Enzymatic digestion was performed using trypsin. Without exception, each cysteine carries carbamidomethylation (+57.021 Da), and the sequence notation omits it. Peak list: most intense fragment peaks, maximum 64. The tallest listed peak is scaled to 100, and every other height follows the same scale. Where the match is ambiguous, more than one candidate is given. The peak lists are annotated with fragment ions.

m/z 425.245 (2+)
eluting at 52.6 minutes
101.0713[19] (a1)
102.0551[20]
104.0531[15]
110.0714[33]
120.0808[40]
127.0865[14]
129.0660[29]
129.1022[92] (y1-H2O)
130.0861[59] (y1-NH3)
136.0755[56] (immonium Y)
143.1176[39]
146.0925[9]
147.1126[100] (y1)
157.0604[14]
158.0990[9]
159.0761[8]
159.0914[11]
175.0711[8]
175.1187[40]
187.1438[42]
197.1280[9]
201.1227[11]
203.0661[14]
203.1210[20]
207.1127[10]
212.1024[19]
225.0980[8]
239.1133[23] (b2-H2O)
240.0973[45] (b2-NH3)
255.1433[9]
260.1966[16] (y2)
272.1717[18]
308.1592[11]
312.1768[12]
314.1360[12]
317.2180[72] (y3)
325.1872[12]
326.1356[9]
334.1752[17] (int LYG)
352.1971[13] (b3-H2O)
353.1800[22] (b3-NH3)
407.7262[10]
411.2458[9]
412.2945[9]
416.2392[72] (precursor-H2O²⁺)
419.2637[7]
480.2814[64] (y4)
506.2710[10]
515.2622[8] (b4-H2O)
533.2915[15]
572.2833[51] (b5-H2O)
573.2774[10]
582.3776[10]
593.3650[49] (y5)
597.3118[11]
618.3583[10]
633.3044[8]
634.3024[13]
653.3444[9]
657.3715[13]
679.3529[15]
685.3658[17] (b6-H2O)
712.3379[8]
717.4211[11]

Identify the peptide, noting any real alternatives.
QQLYGIK
P(correct): 99%
Also possible: none

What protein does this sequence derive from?
Mitochondrial nicotinamide adenine dinucleotide transporter SLC25A51 (Slc25a51, Q5HZI9), residues 58 to 64.

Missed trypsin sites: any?
The peptide contains none.